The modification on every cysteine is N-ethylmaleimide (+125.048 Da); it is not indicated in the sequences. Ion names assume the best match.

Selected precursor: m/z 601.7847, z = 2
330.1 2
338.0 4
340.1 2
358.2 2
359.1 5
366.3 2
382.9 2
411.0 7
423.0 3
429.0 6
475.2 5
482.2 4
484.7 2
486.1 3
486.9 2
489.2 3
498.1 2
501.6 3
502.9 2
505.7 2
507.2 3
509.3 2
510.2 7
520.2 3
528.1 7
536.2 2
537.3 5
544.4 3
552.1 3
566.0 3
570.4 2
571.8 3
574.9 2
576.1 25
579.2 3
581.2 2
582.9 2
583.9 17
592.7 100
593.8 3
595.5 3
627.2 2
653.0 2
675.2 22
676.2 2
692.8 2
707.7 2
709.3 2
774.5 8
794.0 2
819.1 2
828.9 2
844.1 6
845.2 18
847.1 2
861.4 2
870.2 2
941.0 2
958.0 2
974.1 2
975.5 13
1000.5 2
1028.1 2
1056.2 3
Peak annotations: 338.0 is y2 +YR | 475.2 is y3 +H | 576.1 is y4 +T | 675.2 is y5 +V | 845.2 is y7 +AV | 429.0 is b3 +ECA | 528.1 is b4 +V | 627.2 is b5 +V | 340.1 is b2-H2O | 411.0 is b3-H2O | 592.7 is p-H2O^2 | 676.2 is y5 iso1
Ranked matches:
1. ECAVVTHYR | 99%
Modifications: only the fixed ones; Formula: C52H79N15O16S; Calculated monoisotopic mass: 1201.5550 Da; Cleavages seen: 6 of 8; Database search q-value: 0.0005; Precursor neutral mass: 1201.555 Da; Order not fixed by the main ion series: E1-C2, Y8-R9

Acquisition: Proteolytic enzyme: trypsin. Fragment spectra were generated by CID and measured on Orbitrap Fusion Lumos. Fragment masses are of low resolution, good to about 0.5 m/z.